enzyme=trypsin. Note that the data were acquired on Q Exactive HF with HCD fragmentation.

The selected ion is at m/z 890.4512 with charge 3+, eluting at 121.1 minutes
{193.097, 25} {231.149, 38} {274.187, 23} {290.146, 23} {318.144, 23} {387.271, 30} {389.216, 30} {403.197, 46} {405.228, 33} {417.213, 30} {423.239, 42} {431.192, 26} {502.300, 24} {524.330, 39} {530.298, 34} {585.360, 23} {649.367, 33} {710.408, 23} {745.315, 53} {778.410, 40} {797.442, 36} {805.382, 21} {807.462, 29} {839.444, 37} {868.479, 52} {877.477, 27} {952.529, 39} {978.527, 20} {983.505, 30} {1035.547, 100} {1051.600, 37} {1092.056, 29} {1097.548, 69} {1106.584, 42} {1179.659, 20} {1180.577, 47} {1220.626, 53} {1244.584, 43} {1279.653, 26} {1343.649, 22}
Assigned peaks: 274.187 is y2, 318.144 is internal PGY, 387.271 is y3, 405.228 is b3-H2O, 417.213 is internal PGYV, 423.239 is b3, 524.330 is y4, 530.298 is internal PGYVL, 710.408 is y5, 797.442 is y6, 839.444 is b7, 868.479 is y7, 952.529 is b8, 983.505 is y8, 1051.600 is b9, 1097.548 is y9, 1179.659 is b10, 1244.584 is y10, 1279.653 is y11-CH4SO, 1343.649 is y11
Match: KFFPGYVLVQM[Oxidation]VM[Oxidation]NDASWHLVR
Confidence: 0.99
Chemical formula: C124H185N31O31S2 | Error: +0.9 ppm | Backbone bonds with an ion: 15 of 21 | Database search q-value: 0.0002 | Precursor neutral mass: 2668.332 Da | Residues the ladder does not order: K1-F3, P4-V7, V21-R22